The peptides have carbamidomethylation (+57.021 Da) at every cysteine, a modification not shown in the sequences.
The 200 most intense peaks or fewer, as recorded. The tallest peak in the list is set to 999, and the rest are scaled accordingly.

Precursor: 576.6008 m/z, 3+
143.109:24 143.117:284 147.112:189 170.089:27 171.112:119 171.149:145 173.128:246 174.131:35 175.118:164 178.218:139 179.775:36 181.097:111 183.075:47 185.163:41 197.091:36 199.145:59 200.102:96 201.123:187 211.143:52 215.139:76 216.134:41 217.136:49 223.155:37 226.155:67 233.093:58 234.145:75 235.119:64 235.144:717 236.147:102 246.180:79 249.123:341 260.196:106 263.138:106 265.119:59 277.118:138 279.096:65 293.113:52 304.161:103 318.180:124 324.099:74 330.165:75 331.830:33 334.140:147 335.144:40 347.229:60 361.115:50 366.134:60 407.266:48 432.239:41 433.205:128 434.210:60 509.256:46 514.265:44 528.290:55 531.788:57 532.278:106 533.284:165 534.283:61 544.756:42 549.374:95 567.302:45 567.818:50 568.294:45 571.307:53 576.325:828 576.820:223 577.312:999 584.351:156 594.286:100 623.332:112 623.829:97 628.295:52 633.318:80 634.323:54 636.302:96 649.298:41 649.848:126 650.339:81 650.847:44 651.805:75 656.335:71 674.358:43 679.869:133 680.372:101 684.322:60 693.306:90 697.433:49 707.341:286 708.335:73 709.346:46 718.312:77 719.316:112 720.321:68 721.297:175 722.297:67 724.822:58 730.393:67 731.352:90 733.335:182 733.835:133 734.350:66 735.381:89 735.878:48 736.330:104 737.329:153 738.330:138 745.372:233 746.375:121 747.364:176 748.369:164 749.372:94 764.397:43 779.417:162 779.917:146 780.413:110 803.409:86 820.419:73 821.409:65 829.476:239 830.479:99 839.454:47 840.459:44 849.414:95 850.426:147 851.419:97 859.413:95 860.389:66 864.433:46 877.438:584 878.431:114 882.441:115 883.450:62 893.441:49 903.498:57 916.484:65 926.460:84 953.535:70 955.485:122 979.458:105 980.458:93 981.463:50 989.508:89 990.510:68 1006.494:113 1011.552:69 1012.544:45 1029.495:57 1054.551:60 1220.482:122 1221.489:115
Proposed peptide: YVYDSAFHPDTGEKV
Estimated confidence: 0.95
Other candidates: none found
Monoisotopic mass: 1726.7839 Da
Error: -1.9 ppm
Matched intensity: 15%
Backbone bonds with an ion: 9 of 14
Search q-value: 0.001
From protein: Sideroflexin-3 (SFXN3, Q9BWM7)
Protein positions: 72-86
Neutral mass: 1726.781 Da
Stretches of unproven order: Y1-V2, S5-A6, P9-D10, G12-E13, K14-V15
Annotated peaks: {"235.14": "a2+", "236.15": "a2+ 13C", "246.18": "y2+", "263.14": "b2+", "432.24": "y4+", "433.21": "y8-NH3++", "533.28": "y5+", "534.28": "y5+ 13C", "594.29": "y11++", "651.81": "y12++", "724.82": "y13-NH3++", "733.34": "y13++", "733.84": "y13++ 13C", "745.37": "y7+", "746.38": "y7+ 13C", "882.44": "y8+", "883.45": "y8+ 13C", "1029.50": "y9+"}

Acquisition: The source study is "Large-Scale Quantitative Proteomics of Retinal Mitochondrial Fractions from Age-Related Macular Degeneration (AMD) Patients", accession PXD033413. The specimen is from Homo sapiens. Recorded for this sample: material: retinal pigment epithelium, organelle-enriched fraction; clinical group: early AMD (Minnesota Grading System stage 2). Digested with trypsin. The instrument in this experiment was Orbitrap Fusion Lumos.